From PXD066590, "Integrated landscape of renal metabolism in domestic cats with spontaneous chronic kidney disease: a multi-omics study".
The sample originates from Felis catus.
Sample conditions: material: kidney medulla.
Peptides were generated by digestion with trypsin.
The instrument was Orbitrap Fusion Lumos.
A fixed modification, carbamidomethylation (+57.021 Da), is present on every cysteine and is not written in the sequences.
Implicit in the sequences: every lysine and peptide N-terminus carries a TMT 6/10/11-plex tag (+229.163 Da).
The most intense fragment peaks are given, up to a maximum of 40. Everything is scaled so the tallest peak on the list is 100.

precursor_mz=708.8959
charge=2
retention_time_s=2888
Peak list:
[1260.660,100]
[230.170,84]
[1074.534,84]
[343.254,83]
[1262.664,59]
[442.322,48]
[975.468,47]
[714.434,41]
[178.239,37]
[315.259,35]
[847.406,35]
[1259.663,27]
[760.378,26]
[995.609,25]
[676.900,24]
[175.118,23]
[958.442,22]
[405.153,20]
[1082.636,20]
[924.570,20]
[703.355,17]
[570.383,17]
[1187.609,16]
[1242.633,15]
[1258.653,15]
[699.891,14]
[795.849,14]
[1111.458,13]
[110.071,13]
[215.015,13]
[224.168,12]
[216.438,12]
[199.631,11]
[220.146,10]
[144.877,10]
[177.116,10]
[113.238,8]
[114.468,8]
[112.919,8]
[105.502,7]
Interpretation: LVQSGPLASCR
How sure: firm, 99%
Modifications: only the fixed ones | Chemical formula: C57[13C]4H106N17[15N]O18S | Mass error: +1.0 ppm | Cleavages seen: 9 of 10 | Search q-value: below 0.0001 | Protein match: Beta-glucuronidase (GUSB, O97524) | Precursor neutral mass: 1415.777 Da
Peak assignments: {"175.118": "y(1)", "230.170": "intact tag", "315.259": "a(1)", "343.254": "b(1)", "405.153": "y(3)-NH3", "442.322": "b(2)", "570.383": "b(3)", "699.891": "precursor-H2O++", "703.355": "y(6)", "714.434": "b(5)", "760.378": "y(7)", "847.406": "y(8)", "924.570": "b(7)", "958.442": "y(9)-NH3", "975.468": "y(9)", "995.609": "b(8)", "1074.534": "y(10)", "1082.636": "b(9)"}